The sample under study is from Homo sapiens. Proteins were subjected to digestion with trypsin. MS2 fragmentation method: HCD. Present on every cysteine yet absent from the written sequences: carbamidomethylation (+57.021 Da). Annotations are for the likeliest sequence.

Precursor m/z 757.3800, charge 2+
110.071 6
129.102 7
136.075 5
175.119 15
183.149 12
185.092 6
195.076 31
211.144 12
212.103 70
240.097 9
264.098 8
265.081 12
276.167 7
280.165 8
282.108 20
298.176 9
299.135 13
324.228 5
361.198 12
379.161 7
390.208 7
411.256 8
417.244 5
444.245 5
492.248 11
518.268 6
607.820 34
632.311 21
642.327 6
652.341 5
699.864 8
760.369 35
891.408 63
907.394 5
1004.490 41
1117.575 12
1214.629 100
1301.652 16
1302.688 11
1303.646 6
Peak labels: y1 at 175.119; y2 at 276.167; y3 at 390.208; y4 at 518.268; y5 at 632.311; y6 at 760.369; y7 at 891.408; y8 at 1004.490; y9 at 1117.575; y10 at 1214.629; y10(2+) at 607.820; y11 at 1301.652; y12(2+) at 699.864; b2 at 212.103; b3 at 299.135; y11-H2O(2+) at 642.327; b2-NH3 at 195.076; b3-NH3 at 282.108; b4-NH3 at 379.161; b5-NH3 at 492.248; PL-CO internal at 183.149; PS internal at 185.092; PL internal at 211.144; SPL-H2O internal at 280.165; SPL internal at 298.176; PLL internal at 324.228
Best hit: NPSPLLMQNQNTR selected as M+1
ID confidence: highly likely, 90%
Runners-up: nothing close
Bond coverage: 12 of 12
Protein's organism: Homo sapiens
Observed mass: 1512.745 Da (M+1 peak)